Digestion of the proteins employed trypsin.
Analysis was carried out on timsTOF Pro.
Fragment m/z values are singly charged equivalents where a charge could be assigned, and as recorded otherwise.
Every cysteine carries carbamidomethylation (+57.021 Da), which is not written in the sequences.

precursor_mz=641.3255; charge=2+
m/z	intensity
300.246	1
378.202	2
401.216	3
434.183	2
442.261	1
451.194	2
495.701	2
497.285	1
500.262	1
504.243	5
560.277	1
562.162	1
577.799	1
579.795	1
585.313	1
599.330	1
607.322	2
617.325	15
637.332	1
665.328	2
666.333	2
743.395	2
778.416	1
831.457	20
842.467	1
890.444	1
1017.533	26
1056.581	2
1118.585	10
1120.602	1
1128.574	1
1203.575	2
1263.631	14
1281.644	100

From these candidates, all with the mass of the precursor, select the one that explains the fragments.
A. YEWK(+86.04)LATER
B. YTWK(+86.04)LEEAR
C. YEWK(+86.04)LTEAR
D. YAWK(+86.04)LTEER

The answer is B. b and y ions with a match: 1 for A, 8 for B, 1 for C and 1 for D.

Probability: 90%
Peak identities: precursor (1281.644); y7 (1017.533); y6 (831.457); y5 (617.325); y8 (1118.585); y4 (504.243); b3 (451.194); b4 (665.328); y7-H2O^2+ (500.262); a4 (637.332); b5 (778.416)